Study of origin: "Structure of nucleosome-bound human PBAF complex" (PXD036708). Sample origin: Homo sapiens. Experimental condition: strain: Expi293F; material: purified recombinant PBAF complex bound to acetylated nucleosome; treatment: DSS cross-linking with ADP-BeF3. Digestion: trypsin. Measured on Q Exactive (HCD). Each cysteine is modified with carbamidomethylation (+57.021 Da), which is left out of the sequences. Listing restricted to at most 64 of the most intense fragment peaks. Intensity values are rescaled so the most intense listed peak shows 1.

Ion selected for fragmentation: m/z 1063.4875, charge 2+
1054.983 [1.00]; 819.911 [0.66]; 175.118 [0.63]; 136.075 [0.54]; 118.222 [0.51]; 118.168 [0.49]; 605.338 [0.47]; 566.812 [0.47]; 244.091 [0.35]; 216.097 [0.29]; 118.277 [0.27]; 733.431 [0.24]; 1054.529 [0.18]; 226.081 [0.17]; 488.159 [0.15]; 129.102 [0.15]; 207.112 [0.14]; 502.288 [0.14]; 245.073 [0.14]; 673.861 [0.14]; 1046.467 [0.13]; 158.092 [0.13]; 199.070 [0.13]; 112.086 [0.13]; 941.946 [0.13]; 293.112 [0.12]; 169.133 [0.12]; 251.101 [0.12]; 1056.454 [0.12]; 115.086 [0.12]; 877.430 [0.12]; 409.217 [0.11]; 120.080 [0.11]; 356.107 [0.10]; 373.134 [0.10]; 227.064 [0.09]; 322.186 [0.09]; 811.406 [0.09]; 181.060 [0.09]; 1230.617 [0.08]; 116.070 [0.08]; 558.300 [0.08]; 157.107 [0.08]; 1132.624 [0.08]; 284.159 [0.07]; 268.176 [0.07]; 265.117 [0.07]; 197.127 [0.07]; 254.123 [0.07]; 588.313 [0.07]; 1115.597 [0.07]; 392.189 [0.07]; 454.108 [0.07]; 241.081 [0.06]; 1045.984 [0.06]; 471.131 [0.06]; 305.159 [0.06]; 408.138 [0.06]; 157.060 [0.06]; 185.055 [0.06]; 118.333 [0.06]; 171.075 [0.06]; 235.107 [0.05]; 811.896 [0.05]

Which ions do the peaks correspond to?
112.086 Imm-R-NH3
120.080 Imm-F
136.075 Imm-Y
157.107 y1-H2O
158.092 y1-NH3
169.133 internal PV-CO
175.118 y1
197.127 internal PV
207.112 internal SF-CO
216.097 a2
226.081 b2-H2O
227.064 b2-NH3
235.107 internal SF
244.091 b2
245.073 internal ED
265.117 internal YE-CO
284.159 internal PVS
293.112 internal YE
305.159 y2-NH3
322.186 y2
356.107 b3-NH3
373.134 b3
392.189 y3-NH3
408.138 internal EDY
409.217 y3
471.131 b4-NH3
488.159 b4
502.288 y8 2+
558.300 y9-NH3 2+
566.812 y9 2+
588.313 y5-NH3
605.338 y5
673.861 y11 2+
733.431 y6
819.911 y13 2+
877.430 y14 2+
941.946 y15 2+
1054.983 prec-NH3 2+
1115.597 y9-NH3
1132.624 y9
1230.617 y10-NH3

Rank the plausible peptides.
{"NEEDYEVDENRKPVSFR": "high"}

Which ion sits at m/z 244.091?
Assignment for m/z 244.091: b2, i.e. the first 2 residues (NE), charge 1+.

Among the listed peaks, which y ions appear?
y1, y2, y3, y5, y6, y8, y9, y11, y13, y14 and y15.